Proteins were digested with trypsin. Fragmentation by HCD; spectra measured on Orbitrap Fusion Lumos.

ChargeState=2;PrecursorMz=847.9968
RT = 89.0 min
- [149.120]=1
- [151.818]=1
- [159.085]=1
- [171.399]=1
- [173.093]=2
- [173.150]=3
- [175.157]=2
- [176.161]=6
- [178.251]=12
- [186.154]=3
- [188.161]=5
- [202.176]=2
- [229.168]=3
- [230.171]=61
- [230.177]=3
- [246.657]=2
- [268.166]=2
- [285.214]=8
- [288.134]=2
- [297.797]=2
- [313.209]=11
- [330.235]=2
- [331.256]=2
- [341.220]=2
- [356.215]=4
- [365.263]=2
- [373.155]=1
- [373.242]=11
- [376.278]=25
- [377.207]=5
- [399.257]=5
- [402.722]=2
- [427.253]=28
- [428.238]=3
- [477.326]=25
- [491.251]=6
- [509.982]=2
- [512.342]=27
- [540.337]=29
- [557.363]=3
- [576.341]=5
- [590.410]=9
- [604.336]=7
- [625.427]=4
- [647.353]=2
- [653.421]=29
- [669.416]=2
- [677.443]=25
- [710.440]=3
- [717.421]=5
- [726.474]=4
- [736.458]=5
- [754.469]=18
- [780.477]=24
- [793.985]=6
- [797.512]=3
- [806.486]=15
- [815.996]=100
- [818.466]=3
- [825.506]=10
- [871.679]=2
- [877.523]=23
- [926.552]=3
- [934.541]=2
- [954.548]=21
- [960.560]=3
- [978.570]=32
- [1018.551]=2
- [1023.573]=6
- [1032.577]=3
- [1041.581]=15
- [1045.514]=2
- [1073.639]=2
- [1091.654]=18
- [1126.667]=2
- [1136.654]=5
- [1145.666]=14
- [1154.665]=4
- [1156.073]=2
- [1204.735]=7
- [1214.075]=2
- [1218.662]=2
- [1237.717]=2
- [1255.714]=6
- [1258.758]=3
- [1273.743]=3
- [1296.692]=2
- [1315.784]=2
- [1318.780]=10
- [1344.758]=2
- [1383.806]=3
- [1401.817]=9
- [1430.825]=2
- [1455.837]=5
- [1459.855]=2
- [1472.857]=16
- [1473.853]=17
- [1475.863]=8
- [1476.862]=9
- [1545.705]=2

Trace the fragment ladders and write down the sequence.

The precursor has m/z 847.9968 and charge 2+, which gives a neutral mass of 1693.979 Da.

y series, read from the C-terminus, starting from water plus a proton (19.018):
y1 376.278: +357.260 = K(+229.16)
y2 477.326: +101.048 = T
y3 590.410: +113.084 = L/I
y4 677.443: +87.033 = S
y5 806.486: +129.043 = E
y6 877.523: +71.037 = A
y7 978.570: +101.047 = T
y8 1091.654: +113.084 = L/I
y9 1204.735: +113.081 = L/I
y10 1318.780: +114.045 = N
Whole peptide (MH+) minus the last y ion: 376.21 = M(+15.99) with the terminal +229.16

The b-ion series, read from the N-terminus, with a start of 1.007 (one proton):
b1 377.207: +376.200 = M(+15.99) with the terminal +229.16
b2 491.251: +114.044 = N
b3 604.336: +113.085 = L/I
b4 717.421: +113.085 = L/I
b5 818.466: +101.045 = T
b7 1018.551: +200.085 = maybe A + E; order not shown
b9 1218.662: +200.111 = maybe L/I + S, or T + V; order not shown
Beyond the last b ion, up to the whole peptide (MH+, less water): 458.31 = maybe K(+229.16) + T; order not shown

matched_peptide = [+229.1629]-M[+15.9949]NLLTAESLTK[+229.1629]; calculated_mass = 1693.969 Da. These steps cannot tell L from I.

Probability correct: 99%
Explained peaks:
| m/z | ion |
|---|---|
| 230.17 | intact tag |
| 341.22 | internal NLL |
| 376.28 | y1 |
| 377.21 | b1 |
| 427.25 | b2-CH4SO |
| 477.33 | y2 |
| 491.25 | b2 |
| 540.34 | b3-CH4SO |
| 576.34 | a3 |
| 590.41 | y3 |
| 604.34 | b3 |
| 653.42 | b4-CH4SO |
| 677.44 | y4 |
| 717.42 | b4 |
| 754.47 | b5-CH4SO |
| 806.49 | y5 |
| 816.00 | p-CH4SO++ |
| 818.47 | b5 |
| 825.51 | b6-CH4SO |
| 877.52 | y6 |
| 954.55 | b7-CH4SO |
| 960.56 | y7-H2O |
| 978.57 | y7 |
| 1018.55 | b7 |
| 1041.58 | b8-CH4SO |
| 1073.64 | y8-H2O |
| 1091.65 | y8 |
| 1154.67 | b9-CH4SO |
| 1204.74 | y9 |
| 1218.66 | b9 |
| 1255.71 | b10-CH4SO |
| 1318.78 | y10 |